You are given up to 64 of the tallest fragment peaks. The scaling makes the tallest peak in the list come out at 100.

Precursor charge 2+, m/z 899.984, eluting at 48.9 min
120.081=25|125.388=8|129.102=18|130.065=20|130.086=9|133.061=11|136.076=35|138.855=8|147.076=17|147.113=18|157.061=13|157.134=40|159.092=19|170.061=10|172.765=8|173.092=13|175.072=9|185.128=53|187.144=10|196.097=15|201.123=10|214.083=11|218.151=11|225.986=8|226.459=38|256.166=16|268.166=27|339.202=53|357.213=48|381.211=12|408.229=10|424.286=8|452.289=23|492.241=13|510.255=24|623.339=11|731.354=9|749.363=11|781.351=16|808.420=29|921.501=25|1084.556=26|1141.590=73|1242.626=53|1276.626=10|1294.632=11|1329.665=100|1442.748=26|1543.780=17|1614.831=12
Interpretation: AIATLSTGYLNALEYAK
How sure: 99%
PTMs: none
Monoisotopic mass: 1797.9513 Da
Intensity explained: 70%
Bond coverage: 14 of 16
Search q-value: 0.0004
Marked peaks:
120.081=25 (none)|125.388=8 (none)|129.102=18 (y1-H2O+)|130.065=20 (none)|130.086=9 (y1-NH3+)|133.061=11 (none)|136.076=35 (imm. Y)|138.855=8 (none)|147.076=17 (none)|147.113=18 (y1+)|157.061=13 (none)|157.134=40 (a2+)|159.092=19 (none)|170.061=10 (none)|172.765=8 (none)|173.092=13 (int AT)|175.072=9 (none)|185.128=53 (b2+)|187.144=10 (none)|196.097=15 (none)|201.123=10 (y2-NH3+)|214.083=11 (none)|218.151=11 (y2+)|225.986=8 (none)|226.459=38 (none)|256.166=16 (b3+)|268.166=27 (none)|339.202=53 (b4-H2O+)|357.213=48 (b4+)|381.211=12 (y3+)|408.229=10 (none)|424.286=8 (none)|452.289=23 (b5-H2O+)|492.241=13 (y4-H2O+)|510.255=24 (y4+)|623.339=11 (y5+)|731.354=9 (none)|749.363=11 (none)|781.351=16 (none)|808.420=29 (y7+)|921.501=25 (y8+)|1084.556=26 (y9+)|1141.590=73 (y10+)|1242.626=53 (y11+)|1276.626=10 (none)|1294.632=11 (none)|1329.665=100 (y12+)|1442.748=26 (y13+)|1543.780=17 (y14+)|1614.831=12 (y15+)

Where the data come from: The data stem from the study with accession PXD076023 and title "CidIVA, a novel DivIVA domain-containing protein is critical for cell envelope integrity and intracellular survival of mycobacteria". The sample: organism: Mycobacterium smegmatis; material: cell lysate immunoprecipitate; treatment: anti-FLAG pull-down; time: 12 h growth. Digestion enzyme: trypsin. Mass spectrometer: orbitrap. Fragmentation method: HCD.